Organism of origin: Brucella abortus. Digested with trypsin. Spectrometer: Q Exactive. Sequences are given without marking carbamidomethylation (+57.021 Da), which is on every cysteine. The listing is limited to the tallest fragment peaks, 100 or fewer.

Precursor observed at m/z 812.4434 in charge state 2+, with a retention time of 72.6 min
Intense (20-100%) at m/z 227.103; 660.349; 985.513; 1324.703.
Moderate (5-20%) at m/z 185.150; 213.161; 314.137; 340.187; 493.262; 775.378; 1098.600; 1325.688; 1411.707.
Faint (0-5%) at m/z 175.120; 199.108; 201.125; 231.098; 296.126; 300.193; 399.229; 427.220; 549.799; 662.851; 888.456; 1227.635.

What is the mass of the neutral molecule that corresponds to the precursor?
Take the m/z, subtract 1.00728, multiply what remains by 2, and you get 1622.872 Da.

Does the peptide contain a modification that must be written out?
The answer is no.

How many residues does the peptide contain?
14 amino acid residues.

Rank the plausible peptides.
VLSPELPLDGWLER, secure, 99%

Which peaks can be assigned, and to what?
y8	985.513
internal PE	227.103
y11	1324.703
y5	660.349
y9	1098.600
internal SPE	314.137
internal PEL	340.187
b2	213.161
y12	1411.707
y8 2+	493.262
y6	775.378
y11 2+	662.851
y10	1227.635
y9 2+	549.799
y7	888.456
y1	175.120
b3	300.193
internal SPE-H2O	296.126
internal LSPE	427.220
internal PE-CO	199.108
internal LS	201.125

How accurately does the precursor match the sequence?
The deviation from the calculated m/z of 812.4407 is +3.3 ppm.

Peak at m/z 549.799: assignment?
For m/z 549.799, the assignment is y9 2+: the last 9 residues (LPLDGWLER), charge 2+.

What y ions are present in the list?
y1, y5, y6, y7, y8, y9, y10, y11 and y12.

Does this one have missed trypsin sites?
It has none.